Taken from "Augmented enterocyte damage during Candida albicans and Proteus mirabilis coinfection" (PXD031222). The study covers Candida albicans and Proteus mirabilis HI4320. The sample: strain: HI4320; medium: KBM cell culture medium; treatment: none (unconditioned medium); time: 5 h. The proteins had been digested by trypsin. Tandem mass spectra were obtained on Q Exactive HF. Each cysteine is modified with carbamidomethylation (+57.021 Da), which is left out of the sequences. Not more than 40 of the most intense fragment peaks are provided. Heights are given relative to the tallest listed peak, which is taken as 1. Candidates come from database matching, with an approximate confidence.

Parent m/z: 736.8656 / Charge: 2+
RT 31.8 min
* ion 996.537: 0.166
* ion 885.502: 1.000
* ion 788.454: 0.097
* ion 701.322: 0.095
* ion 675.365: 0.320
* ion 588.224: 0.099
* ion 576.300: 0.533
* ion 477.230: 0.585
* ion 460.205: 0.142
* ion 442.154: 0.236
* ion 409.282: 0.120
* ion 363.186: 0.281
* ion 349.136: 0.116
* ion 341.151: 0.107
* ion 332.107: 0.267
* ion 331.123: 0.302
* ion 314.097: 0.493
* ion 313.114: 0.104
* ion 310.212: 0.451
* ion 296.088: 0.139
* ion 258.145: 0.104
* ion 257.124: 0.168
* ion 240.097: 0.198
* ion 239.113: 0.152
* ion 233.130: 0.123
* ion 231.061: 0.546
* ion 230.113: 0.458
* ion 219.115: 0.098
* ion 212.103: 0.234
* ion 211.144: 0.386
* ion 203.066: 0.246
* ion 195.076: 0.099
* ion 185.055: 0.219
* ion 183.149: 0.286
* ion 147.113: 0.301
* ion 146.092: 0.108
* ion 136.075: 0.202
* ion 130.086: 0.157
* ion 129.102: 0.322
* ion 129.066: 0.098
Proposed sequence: DDTQQPIVVNSEK (high)
Explained intensity: 83% | Bond coverage: 9 of 12 | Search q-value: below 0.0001 | Protein: Lipopolysaccharide export system protein LptA (lptA, B4EXK0) | Location: 26-38 | Species: Proteus mirabilis | Precursor neutral mass: 1471.717 Da | Stretches of unproven order: S11-E12
Fragment annotation: y1-H2O = 129.10, y1-NH3 = 130.09, y1 = 147.11, int(PI-CO) = 183.15, a2 = 203.07, int(PI) = 211.14, int(TQ-H2O) = 212.10, int(TQ) = 230.11, b2 = 231.06, int(QQ) = 257.12, y2-H2O = 258.15, int(PIV) = 310.21, int(NSE-H2O) = 313.11, b3-H2O = 314.10, int(NSE) = 331.12, b3 = 332.11, y3 = 363.19, int(PIVV) = 409.28, b4-H2O = 442.15, y4-NH3 = 460.21, y4 = 477.23, y5 = 576.30, b5 = 588.22, y6 = 675.37, y7 = 788.45, y8 = 885.50, y9-NH3 = 996.54